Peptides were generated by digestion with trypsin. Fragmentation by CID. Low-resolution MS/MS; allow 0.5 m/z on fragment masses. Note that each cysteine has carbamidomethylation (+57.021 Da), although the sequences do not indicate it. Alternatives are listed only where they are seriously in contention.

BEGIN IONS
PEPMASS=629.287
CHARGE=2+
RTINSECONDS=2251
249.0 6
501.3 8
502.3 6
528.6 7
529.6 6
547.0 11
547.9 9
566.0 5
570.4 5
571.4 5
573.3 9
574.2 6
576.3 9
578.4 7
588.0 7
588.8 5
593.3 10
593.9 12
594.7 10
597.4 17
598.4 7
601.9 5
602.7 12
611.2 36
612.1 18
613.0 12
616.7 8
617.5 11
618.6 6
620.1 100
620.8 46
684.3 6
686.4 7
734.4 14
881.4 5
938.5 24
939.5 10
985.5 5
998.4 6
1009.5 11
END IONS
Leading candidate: M[Oxidation]TAGFTEEDLK
Estimated confidence: secure
Runners-up: none in contention
Chemical formula: C53H84N12O21S; Monoisotopic mass: 1256.5595 Da; Share of listed intensity explained: 37%; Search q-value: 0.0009; Precursor neutral mass: 1256.559 Da
Matched peaks: 249.0 -> b2, 547.0 -> y10-H2O++, 620.1 -> precursor-H2O++, 734.4 -> y6, 881.4 -> y7, 938.5 -> y8, 939.5 -> y8 isotope, 998.4 -> b9, 1009.5 -> y9